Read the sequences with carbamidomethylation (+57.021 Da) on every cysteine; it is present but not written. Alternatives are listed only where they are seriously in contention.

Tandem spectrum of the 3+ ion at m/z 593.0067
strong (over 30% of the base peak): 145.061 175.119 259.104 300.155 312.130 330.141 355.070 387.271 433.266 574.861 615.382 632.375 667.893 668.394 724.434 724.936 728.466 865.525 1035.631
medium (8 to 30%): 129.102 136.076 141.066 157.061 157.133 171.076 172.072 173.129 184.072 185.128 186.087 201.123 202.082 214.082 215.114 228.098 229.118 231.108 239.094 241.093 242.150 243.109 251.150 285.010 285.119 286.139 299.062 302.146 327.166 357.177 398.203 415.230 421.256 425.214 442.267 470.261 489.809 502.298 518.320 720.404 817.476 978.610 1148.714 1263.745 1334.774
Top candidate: SGGGALADLGIHLIDLVR
Posterior probability: 99%
Close rivals: none found
Molecular formula: C78H133N23O24 | Calculated monoisotopic mass: 1775.9894 Da | Cleavages seen: 15 of 17 | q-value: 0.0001 | Source protein: Oxidoreductase family, NAD-binding Rossmann fold protein (COPRO5265_1505, B5Y683) | Taxon: Coprothermobacter proteolyticus | Neutral mass: 1775.998 Da
Fragment ions:
  865.525 y7
  668.394 y12^2+i
  728.466 y6
  667.893 y12^2
  145.061 b2
  433.266 y7^2
  1035.631 y9
  574.861 y10^2
  387.271 y3
  615.382 y5
  330.141 b5
  724.936 y13^2+i
  175.119 y1
  259.104 b4
  632.375 y11^2
  724.434 y13^2
  312.130 b5-18
  300.155 LAD internal
  202.082 b3
  302.146 a5
  502.298 y4
  518.320 y9^2
  357.177 ADLG internal
  186.087 GGA internal
  243.109 GGGA internal
  185.128 AL internal
  157.133 AL-28 internal
  241.093 b4-18
  251.150 IH internal
  201.123 DL-28 internal
  172.072 GGG internal
  978.610 y8
  1263.745 y11
  1334.774 y12
  1148.714 y10
  286.139 DLG internal
  425.214 b6-18
  242.150 GAL internal
  184.072 b3-18
  421.256 LGIH internal
  229.118 DL internal
  489.809 y8^2
  231.108 a4

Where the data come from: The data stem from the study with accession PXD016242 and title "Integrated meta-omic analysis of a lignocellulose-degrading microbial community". Sample conditions: organism: SEM1b microbial consortium (Ruminiclostridium thermocellum, Coprothermobacter proteolyticus, Methanothermobacter thermautotrophicus and others); material: cells from culture; medium: spruce cellulose medium; time: 23 h. The proteins had been digested by trypsin. Measured on Q Exactive (HCD).